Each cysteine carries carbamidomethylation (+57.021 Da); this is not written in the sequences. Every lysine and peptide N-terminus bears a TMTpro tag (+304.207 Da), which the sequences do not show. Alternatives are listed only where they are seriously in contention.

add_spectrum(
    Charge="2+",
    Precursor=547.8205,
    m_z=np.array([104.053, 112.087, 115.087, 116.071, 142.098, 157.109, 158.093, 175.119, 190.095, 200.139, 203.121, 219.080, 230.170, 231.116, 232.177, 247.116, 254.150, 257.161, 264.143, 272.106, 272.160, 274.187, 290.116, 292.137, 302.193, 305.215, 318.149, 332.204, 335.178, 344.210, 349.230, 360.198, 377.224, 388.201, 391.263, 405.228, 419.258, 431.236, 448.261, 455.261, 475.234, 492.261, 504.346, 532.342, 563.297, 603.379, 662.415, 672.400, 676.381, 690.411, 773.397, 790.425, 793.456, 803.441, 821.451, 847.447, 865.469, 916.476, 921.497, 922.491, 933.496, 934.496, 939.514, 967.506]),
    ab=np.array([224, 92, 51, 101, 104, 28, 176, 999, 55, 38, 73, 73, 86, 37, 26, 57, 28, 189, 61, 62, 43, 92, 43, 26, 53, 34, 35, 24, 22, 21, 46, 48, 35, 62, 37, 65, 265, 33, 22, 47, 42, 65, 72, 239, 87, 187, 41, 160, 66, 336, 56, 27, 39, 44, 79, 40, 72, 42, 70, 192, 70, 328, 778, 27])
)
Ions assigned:
175.12: y1
274.19: y2
405.23: y3
492.26: y4
563.30: y5
676.38: y6
419.26: b1
532.34: b2
603.38: b3
690.41: b4
821.45: b5
157.11: y1-H2O
158.09: y1-NH3
257.16: y2-NH3
388.20: y3-NH3
475.23: y4-NH3
672.40: b4-H2O
803.44: b5-H2O
391.26: a1
504.35: a2
662.42: a4
793.46: a5
203.12: MV-CO internal
219.08: SM internal
231.12: MV internal
254.15: IAS-H2O internal
272.11: ASM-H2O internal
272.16: IAS internal
290.12: ASM internal
318.15: SMV internal
104.05: imm. M
112.09: imm. R-NH3
305.22: cleaved tag
Match: NIASMVR
Assignment confidence: almost certain, 99%
Molecular formula: C40[13C]7H84N12[15N]2O13S
Calculated mass: 1093.6239 Da
Precursor mass error: +2.4 ppm
From protein: Glycine N-methyltransferase (GNMT, Q14749)
Neutral mass: 1093.626 Da
Residues whose order the peaks leave open: none

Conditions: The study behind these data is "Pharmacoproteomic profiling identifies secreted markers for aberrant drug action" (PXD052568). The sample was obtained from Homo sapiens. Recorded for this sample: strain: HepaRG. The digesting enzyme was trypsin.